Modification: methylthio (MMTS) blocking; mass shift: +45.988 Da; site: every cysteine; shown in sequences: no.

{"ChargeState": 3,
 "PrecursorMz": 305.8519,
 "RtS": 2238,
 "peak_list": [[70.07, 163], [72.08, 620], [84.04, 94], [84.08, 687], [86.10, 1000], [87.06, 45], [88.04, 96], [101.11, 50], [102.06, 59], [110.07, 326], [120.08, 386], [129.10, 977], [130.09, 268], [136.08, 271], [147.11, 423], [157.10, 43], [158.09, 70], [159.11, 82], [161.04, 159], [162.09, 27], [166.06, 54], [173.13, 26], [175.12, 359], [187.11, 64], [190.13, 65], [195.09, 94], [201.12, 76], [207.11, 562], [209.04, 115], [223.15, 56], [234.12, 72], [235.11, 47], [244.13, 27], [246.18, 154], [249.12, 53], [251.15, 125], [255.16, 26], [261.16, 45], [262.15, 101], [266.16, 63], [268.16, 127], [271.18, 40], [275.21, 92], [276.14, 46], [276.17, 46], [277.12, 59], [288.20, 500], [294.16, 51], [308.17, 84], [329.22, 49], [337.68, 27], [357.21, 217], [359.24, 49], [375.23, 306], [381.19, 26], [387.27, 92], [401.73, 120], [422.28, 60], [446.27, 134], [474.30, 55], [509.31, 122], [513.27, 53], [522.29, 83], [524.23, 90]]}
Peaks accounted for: 72.08 is Imm-V | 84.08 is Imm-K-NH3 | 86.10 is Imm-L/I | 101.11 is Imm-K | 110.07 is Imm-H | 120.08 is Imm-F | 129.10 is y1-H2O | 130.09 is y1-NH3 | 147.11 is y1 | 223.15 is a2 | 244.13 is GVS internal | 251.15 is b2 | 255.16 is y4(2+) | 268.16 is y7(3+) | 275.21 is y2 | 294.16 is HGV internal | 308.17 is b3 | 381.19 is HGVS internal | 401.73 is y7(2+) | 422.28 is y3 | 509.31 is y4
Proposed sequence: LHGVSFKK - 0.99
Chemical formula: C43H70N12O10
Theoretical neutral mass: 914.5338 Da
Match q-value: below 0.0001

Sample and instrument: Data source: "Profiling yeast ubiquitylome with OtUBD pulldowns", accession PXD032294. The sample originates from Saccharomyces cerevisiae. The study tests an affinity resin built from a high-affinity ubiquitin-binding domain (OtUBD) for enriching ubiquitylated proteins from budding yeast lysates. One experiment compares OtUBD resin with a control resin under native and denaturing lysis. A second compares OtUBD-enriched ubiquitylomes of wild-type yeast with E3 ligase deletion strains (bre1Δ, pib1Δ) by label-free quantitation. The sample: material: whole cell lysate, affinity pulldown eluate; medium: YPD; time: mid-exponential phase. Digestion was done with trypsin. Instrument | Q Exactive.